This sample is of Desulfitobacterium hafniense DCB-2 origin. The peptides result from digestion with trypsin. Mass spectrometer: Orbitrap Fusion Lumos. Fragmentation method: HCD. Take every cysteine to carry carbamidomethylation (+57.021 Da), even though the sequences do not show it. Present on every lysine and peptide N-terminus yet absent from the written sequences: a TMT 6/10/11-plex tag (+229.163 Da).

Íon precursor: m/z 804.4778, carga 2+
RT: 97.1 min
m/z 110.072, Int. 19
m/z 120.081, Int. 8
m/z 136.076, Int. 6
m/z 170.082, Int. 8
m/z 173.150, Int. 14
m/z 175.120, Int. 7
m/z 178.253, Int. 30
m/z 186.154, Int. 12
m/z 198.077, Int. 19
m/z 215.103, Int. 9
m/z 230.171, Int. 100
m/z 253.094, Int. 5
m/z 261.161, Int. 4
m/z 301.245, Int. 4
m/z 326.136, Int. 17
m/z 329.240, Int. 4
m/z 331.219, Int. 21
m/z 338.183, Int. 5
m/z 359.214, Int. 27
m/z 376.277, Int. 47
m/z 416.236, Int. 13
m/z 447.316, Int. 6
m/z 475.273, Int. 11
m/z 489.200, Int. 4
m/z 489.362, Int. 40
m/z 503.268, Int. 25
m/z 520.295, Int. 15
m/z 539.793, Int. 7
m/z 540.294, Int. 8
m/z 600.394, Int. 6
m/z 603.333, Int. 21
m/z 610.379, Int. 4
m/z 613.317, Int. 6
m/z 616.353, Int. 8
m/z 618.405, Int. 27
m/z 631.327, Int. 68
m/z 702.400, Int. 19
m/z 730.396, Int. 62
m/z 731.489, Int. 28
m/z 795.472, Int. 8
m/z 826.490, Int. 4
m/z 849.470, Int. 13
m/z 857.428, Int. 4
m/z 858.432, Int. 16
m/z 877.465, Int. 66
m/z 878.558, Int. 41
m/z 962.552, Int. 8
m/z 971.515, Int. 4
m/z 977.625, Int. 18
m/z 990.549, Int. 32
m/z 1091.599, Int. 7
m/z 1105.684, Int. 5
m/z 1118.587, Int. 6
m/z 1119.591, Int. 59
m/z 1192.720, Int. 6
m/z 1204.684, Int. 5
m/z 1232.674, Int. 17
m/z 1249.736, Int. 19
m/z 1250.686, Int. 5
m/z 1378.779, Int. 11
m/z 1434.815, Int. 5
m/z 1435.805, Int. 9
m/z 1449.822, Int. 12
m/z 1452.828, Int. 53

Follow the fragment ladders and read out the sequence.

The precursor at m/z 804.4778, charge 2+, has a neutral mass of 1606.941 Da.

Beginning at water plus a proton (19.018), read the y ions from the C-terminus:
y1 376.277: +357.259 = K(+229.16)
y2 489.362: +113.085 = L/I
y3 618.405: +129.043 = E
y4 731.489: +113.084 = L/I
y5 878.558: +147.069 = F
y6 977.625: +99.067 = V
y7 1105.684: +128.059 = Q
y8 1192.720: +87.036 = S
y9 1249.736: +57.016 = G
From the last y ion to the whole peptide (MH+): 358.21 = E with the terminal +229.16

The b series goes from the N-terminus, and its starting value is a proton (1.007):
b1 359.214: +358.207 = E with the terminal +229.16
b2 416.236: +57.022 = G
b3 503.268: +87.032 = S
b4 631.327: +128.059 = Q
b5 730.396: +99.069 = V
b6 877.465: +147.069 = F
b7 990.549: +113.084 = L/I
b8 1119.591: +129.042 = E
b9 1232.674: +113.083 = L/I
Difference between MH+ less water and the last b ion: 357.26 = K(+229.16)

matched_peptide = EGSQVFLELK; calculated_mass = 1606.934 Da. These steps cannot tell L from I.

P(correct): 0.99
Fragment annotation:
intact tag 230.171
b4 631.327
b6 877.465
b5 730.396
b8 1119.591
y1 376.277
y5 878.558
y2 489.362
b7 990.549
y4 731.489
y3 618.405
b1 359.214
b3 503.268
a4 603.333
a1 331.219
a5 702.400
y9 1249.736
y6 977.625
b9 1232.674
b2 416.236
a6 849.470
a3 475.273
a7 962.552
prec-H2O^2 795.472
imm F 120.081
a8 1091.599
b4-H2O 613.317
y3-H2O 600.394
y8 1192.720
a9 1204.684
y7 1105.684
internal-FL 261.161